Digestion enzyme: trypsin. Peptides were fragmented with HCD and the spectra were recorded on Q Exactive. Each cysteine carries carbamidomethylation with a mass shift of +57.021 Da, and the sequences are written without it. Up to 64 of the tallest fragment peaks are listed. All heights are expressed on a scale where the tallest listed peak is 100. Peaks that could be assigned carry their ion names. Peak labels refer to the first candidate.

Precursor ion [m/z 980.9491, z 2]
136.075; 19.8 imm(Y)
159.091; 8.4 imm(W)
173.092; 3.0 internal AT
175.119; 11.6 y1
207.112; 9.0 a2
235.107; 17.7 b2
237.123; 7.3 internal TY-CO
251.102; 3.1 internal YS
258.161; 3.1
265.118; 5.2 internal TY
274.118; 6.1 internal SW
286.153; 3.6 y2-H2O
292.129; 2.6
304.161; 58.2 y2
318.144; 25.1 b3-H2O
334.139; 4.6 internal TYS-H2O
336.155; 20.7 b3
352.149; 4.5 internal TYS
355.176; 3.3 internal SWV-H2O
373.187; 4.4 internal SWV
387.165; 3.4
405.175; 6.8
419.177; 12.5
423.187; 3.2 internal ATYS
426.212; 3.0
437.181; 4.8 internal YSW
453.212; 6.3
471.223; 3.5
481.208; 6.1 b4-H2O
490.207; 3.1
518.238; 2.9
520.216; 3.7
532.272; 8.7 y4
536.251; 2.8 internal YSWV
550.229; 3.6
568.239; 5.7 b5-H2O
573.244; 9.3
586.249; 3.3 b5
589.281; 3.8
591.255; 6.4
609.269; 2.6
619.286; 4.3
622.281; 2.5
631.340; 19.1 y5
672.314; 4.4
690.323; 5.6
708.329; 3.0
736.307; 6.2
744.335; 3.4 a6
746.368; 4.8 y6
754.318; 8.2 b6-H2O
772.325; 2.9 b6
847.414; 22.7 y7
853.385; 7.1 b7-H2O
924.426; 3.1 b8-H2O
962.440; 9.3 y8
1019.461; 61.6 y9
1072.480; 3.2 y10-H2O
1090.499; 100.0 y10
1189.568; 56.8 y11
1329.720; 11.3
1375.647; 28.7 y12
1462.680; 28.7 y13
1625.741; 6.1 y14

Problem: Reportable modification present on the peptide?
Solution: None.

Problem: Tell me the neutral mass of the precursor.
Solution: Applying (m/z − 1.00728) × 2 yields 1959.884 Da.

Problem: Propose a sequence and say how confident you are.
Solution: YATYSWVAGDTDVLDER, 99%

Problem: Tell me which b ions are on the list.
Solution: b2, b3, b5 and b6.

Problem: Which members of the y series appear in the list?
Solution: y1, y2, y4, y5, y6, y7, y8, y9, y10, y11, y12, y13 and y14.